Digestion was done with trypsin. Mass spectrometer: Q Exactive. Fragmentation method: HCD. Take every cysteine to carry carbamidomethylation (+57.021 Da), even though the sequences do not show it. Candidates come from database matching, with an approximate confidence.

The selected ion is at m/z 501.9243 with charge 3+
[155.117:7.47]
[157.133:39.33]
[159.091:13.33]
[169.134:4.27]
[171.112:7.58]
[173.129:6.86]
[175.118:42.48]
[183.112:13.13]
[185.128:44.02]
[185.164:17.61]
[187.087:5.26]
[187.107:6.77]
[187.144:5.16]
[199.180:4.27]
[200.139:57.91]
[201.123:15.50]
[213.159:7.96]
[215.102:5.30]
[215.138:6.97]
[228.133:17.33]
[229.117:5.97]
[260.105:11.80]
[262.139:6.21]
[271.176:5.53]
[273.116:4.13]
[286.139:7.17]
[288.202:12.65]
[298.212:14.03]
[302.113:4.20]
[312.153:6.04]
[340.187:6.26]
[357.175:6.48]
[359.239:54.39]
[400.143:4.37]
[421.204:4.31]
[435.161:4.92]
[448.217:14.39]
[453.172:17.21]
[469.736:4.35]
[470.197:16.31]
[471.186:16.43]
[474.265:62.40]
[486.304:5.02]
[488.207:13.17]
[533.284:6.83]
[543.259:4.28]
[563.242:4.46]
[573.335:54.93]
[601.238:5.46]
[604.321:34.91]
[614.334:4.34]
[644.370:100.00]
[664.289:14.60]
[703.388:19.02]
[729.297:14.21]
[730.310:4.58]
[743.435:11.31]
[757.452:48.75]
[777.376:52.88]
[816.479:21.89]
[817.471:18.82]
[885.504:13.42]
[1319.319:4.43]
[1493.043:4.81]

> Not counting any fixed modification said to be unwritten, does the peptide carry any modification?
Modifications to report: none.

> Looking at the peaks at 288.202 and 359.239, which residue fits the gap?
They sit 71.037 apart, and that matches alanine (A) (residue mass 71.037).

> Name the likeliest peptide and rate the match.
NGTSGAMQIAVDAIR
Probability correct: 0.99

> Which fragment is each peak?
mz,ion
157.13,internal-IA-CO
171.11,internal-AV
175.12,y1
185.13,internal-IA
187.11,internal-VD-CO
215.10,internal-VD
260.11,internal-MQ
271.18,y2-NH3
273.12,b3
286.14,internal-AVD
288.20,y2
357.18,internal-AVDA
359.24,y3
400.14,b5-NH3
470.20,b6-H2O
471.19,b6-NH3
474.27,y4
488.21,b6
573.34,y5
601.24,b7-H2O
644.37,y6
729.30,b8-H2O
757.45,y7
885.50,y8

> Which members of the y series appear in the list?
y1, y2, y3, y4, y5, y6, y7 and y8.

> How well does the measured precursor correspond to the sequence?
Computed m/z 501.9243, giving 0.0 ppm error.